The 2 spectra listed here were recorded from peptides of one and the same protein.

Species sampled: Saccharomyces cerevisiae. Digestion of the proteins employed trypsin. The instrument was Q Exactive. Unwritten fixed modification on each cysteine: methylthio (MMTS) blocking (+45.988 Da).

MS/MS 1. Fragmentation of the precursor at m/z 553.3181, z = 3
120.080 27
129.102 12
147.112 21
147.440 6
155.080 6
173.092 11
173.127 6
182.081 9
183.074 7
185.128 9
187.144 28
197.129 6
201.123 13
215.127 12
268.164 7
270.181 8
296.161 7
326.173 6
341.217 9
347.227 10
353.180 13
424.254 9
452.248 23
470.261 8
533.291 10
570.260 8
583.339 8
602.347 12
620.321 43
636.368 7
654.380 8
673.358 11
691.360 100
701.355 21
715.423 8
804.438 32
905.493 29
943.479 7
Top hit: EAIGVLAVTIASADSLK
How sure: 99%
Explained peaks: 129.102: y1-H2O, 147.112: y1, 173.092: a2, 173.127: internal VT-CO, 183.074: b2-H2O, 185.128: internal AI, 201.123: internal VT, 270.181: internal IGV, 296.161: b3-H2O, 341.217: internal AIGV, 347.227: y3, 353.180: b4-H2O, 452.248: b5-H2O, 470.261: b5, 533.291: y5, 583.339: b6, 620.321: y6, 636.368: b7-H2O, 654.380: b7, 673.358: y7-H2O, 691.360: y7, 804.438: y8, 905.493: y9

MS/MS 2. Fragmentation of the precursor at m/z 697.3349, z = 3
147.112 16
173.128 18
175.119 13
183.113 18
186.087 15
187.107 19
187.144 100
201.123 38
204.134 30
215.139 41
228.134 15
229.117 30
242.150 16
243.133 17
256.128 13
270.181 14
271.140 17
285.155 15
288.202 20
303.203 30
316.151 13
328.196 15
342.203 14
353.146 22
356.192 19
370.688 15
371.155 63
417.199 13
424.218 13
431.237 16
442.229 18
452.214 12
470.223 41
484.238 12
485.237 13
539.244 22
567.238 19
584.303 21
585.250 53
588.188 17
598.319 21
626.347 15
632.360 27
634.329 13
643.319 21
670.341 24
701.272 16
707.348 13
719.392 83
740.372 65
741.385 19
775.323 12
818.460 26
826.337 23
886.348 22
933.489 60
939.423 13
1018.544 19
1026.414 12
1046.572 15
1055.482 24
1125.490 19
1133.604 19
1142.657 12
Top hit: AGDNDDLGQASLDVSSLEVGK
How sure: 99%
Explained peaks: 147.112: y1, 187.107: y2-NH3, 204.134: y2, 303.203: y3, 316.151: internal SLD, 342.203: internal LEV, 417.199: internal SSLE, 588.188: b6, 632.360: y6, 701.272: b7, 719.392: y7, 818.460: y8, 886.348: b9, 933.489: y9, 1026.414: b11-H2O, 1046.572: y10, 1133.604: y11

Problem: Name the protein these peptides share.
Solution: Tricalbin-3 (TCB3, Q03640).